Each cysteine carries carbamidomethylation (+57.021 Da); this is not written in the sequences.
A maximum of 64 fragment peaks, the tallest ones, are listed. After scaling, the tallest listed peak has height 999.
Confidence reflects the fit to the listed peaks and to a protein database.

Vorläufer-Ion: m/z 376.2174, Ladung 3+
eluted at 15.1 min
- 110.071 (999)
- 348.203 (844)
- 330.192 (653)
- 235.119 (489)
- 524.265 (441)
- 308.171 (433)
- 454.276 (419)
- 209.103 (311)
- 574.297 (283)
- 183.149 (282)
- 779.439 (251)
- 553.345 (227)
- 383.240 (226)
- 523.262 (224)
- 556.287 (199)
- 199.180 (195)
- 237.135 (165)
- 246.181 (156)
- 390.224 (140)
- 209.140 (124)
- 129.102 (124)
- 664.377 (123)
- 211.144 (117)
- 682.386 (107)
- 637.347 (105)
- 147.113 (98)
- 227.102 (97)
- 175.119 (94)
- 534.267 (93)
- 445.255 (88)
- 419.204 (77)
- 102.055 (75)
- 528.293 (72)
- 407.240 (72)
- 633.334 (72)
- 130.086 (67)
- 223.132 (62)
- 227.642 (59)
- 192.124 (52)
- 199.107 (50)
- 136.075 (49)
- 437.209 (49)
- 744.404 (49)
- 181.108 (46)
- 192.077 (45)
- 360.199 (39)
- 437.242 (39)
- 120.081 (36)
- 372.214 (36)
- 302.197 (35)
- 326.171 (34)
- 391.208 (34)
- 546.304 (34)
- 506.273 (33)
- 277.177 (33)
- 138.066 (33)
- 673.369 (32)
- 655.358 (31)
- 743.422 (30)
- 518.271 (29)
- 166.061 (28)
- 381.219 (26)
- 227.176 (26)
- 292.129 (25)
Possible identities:
* HPLPEVAHVK | very high
Chemical formula: C52H83N15O13
Theoretical neutral mass: 1125.6295 Da
Intensity explained: 82%
Cleavages seen: 8 of 9
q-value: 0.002
Measured neutral mass: 1125.630 Da
Stretches of unproven order: H1-P2
Peak labels:
- 110.071 (999) <immonium H>
- 348.203 (844) <b3+>
- 330.192 (653) <b3-H2O+>
- 235.119 (489) <b2+>
- 524.265 (441) <n/a>
- 308.171 (433) <internal-VAH>
- 454.276 (419) <y4+>
- 209.103 (311) <internal-AH>
- 574.297 (283) <b5+>
- 183.149 (282) <internal-PL-CO>
- 779.439 (251) <y7+>
- 553.345 (227) <y5+>
- 383.240 (226) <y3+>
- 523.262 (224) <n/a>
- 556.287 (199) <b5-H2O+>
- 199.180 (195) <n/a>
- 237.135 (165) <internal-HV>
- 246.181 (156) <y2+>
- 390.224 (140) <y7++>
- 209.140 (124) <internal-HV-CO>
- 129.102 (124) <y1-H2O+>
- 664.377 (123) <y6-H2O+>
- 211.144 (117) <internal-PL>
- 682.386 (107) <y6+>
- 637.347 (105) <n/a>
- 147.113 (98) <y1+>
- 227.102 (97) <internal-PE>
- 175.119 (94) <n/a>
- 534.267 (93) <internal-PEVAH>
- 445.255 (88) <b4+>
- 419.204 (77) <n/a>
- 102.055 (75) <immonium E>
- 528.293 (72) <n/a>
- 407.240 (72) <internal-VAHV>
- 633.334 (72) <internal-PEVAHV>
- 130.086 (67) <y1-NH3+>
- 223.132 (62) <b4++>
- 227.642 (59) <y4++>
- 192.124 (52) <y3++>
- 199.107 (50) <internal-PE-CO>
- 136.075 (49) <n/a>
- 437.209 (49) <n/a>
- 744.404 (49) <b7+>
- 181.108 (46) <internal-AH-CO>
- 192.077 (45) <n/a>
- 360.199 (39) <n/a>
- 437.242 (39) <internal-PLPE>
- 120.081 (36) <n/a>
- 372.214 (36) <n/a>
- 302.197 (35) <n/a>
- 326.171 (34) <internal-PEV>
- 391.208 (34) <n/a>
- 546.304 (34) <a5+>
- 506.273 (33) <n/a>
- 277.177 (33) <y5++>
- 138.066 (33) <n/a>
- 673.369 (32) <b6+>
- 655.358 (31) <b6-H2O+>
- 743.422 (30) <n/a>
- 518.271 (29) <n/a>
- 166.061 (28) <n/a>
- 381.219 (26) <y7-H2O++>
- 227.176 (26) <n/a>
- 292.129 (25) <n/a>

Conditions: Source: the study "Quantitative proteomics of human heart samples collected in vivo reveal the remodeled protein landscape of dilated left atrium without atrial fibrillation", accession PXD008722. Species of origin: Homo sapiens. Experimental condition: material: right atrium biopsy; clinical group: mitral valve regurgitation; fraction: 7. The peptides come from proteins digested with trypsin. Instrument: Q Exactive; fragmentation: HCD.